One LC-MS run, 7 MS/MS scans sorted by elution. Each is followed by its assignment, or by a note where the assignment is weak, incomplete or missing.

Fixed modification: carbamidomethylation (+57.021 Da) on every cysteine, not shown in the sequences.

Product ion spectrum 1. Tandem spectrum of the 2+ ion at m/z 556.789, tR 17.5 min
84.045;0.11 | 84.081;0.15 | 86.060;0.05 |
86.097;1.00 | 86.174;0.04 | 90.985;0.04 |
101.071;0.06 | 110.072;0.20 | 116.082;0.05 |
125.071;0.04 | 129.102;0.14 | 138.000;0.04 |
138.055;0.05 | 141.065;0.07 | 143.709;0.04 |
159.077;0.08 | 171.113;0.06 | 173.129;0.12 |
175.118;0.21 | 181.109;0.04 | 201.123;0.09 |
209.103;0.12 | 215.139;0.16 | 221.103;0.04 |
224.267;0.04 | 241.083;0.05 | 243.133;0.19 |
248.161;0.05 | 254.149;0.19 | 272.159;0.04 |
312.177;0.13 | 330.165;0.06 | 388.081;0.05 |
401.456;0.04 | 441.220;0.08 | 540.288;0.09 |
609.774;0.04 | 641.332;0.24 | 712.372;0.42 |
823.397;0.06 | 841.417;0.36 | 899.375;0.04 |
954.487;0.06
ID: ASIEATVEHR
How sure: very strong
Could also be: none
Neutral mass: 1111.563 Da
Annotation:
Imm-E-H2O 84.045
Imm-L/I 86.097
Imm-H 110.072
b2-H2O 141.065
b2 159.077
int SI-CO 173.129
y1 175.118
int SI 201.123
int IE-CO 215.139
int IE 243.133
b3-H2O 254.149
b3 272.159
y2 312.177
int SIE 330.165
y3 441.220
y4 540.288
y5 641.332
y6 712.372
y7-H2O 823.397
y7 841.417
y8 954.487

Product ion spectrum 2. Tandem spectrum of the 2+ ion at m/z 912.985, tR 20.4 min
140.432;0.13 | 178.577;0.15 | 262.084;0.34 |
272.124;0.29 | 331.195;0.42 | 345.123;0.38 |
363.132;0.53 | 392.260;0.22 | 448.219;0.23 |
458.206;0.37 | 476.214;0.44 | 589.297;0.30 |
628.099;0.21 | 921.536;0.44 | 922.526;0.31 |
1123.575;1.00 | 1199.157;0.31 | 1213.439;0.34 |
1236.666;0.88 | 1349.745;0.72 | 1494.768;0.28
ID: TCTIIISDHTRPVPSK
How sure: strong
Could also be: none
Neutral mass: 1823.955 Da
Annotation:
b2 262.084
y3 331.195
b3-H2O 345.123
b3 363.132
a4 448.219
b4-H2O 458.206
b4 476.214
b5 589.297
y10 1123.575
y11 1236.666
y12 1349.745
b13 1494.768

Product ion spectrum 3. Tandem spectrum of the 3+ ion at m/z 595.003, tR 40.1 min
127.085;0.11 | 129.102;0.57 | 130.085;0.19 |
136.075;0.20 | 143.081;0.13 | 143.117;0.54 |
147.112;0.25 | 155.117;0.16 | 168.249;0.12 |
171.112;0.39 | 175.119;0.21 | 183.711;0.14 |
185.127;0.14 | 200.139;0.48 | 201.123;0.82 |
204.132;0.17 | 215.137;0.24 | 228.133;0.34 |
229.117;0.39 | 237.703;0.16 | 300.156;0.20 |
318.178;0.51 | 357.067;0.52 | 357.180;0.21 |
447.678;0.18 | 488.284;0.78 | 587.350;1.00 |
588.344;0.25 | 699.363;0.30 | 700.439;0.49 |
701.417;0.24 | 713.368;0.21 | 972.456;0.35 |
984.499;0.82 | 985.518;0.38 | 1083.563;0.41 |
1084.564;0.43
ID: KVVQDEGLDVIVGIGGGK
How sure: strong
Could also be: none
Neutral mass: 1781.987 Da
Annotation:
y1-H2O 129.102
y1-NH3 130.085
y1 147.112
b3-H2O++ 155.117
y2 204.132
int GIG 228.133
int EGL 300.156
y4 318.178
y6 488.284
y7 587.350
b6 699.363
y8 700.439
b9 984.499
b10 1083.563
b10 M+1 1084.564

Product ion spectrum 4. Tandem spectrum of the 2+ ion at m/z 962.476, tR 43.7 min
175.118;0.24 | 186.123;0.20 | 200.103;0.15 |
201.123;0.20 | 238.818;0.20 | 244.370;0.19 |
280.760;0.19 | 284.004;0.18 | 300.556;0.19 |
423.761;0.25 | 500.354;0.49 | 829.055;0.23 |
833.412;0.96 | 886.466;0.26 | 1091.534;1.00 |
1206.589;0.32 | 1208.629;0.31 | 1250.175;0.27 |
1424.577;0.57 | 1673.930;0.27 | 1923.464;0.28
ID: AFRETIDACMNDVLLR
How sure: weak
Could also be: none
Neutral mass: 1922.937 Da
Annotation:
y1 175.118
y4 500.354
b7 833.412
y9 1091.534
b12 1424.577

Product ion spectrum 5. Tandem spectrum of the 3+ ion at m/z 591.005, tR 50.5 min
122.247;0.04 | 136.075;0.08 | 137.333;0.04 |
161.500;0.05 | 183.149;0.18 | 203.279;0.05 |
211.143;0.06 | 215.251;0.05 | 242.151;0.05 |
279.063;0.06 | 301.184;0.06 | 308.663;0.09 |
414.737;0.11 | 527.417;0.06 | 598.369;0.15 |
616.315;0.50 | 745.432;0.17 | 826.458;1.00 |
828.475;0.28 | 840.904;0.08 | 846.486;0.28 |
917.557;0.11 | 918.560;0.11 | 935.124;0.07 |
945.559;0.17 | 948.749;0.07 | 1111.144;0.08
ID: RILAGSFTVPIPTGWR
How sure: strong
Could also be: none
Neutral mass: 1769.993 Da
Annotation:
int PI-CO 183.149
int PI 211.143
int LAG 242.151
y5++ 308.663
b8-H2O++ 414.737
b6 598.369
y5 616.315
b7 745.432
y7 826.458
b8-H2O 828.475
b8 846.486
a9 917.557
a9 M+1 918.560
b9 945.559

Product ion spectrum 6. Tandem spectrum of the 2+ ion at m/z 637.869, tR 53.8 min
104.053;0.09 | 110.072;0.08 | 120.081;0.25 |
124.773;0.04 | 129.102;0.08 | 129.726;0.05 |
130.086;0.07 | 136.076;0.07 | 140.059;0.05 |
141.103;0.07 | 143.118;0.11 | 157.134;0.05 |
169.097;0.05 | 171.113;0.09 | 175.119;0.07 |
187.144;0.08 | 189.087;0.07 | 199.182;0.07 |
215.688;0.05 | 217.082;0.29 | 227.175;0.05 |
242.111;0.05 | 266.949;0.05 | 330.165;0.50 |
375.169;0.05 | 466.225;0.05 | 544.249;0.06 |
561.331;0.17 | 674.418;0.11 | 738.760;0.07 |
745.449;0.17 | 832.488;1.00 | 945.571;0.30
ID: TDLISALSLVSR
How sure: very strong
Could also be: none
Neutral mass: 1273.723 Da
Annotation:
y1 175.119
a2 189.087
int LI-CO 199.182
b2 217.082
int LI 227.175
b3 330.165
y5 561.331
y6 674.418
y7 745.449
y8 832.488
y9 945.571

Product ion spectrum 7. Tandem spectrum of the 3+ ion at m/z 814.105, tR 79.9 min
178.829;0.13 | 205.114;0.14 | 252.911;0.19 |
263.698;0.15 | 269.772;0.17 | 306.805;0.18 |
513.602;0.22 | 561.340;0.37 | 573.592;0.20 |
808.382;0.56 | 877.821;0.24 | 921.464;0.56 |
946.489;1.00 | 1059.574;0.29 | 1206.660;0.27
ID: LGGDEAPPAIISIFLGDQLDSALK
How sure: weak
Could also be: none
Neutral mass: 2439.293 Da
Annotation:
b9 808.382
b10 921.464
y9 946.489
y10 1059.574
y11 1206.660

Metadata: Species listed for the study: Anaerostipes caccae and Pseudoramibacter alactolyticus. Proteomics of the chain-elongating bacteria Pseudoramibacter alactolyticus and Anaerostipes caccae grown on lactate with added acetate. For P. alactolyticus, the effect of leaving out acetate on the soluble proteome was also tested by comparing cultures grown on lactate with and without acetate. Mid-exponential cell pellets lysed by bead beating in deoxycholate/B-PER, TCA precipitation, reduction/alkylation, trypsin digestion, C18 tip cleanup; label-free nanoLC-MS/MS on Q Exactive, C18, positive mode, Top10 DDA. The sample: material: cells; time: mid-exponential phase. For digestion, trypsin was used. Data were collected with HCD fragmentation on Q Exactive.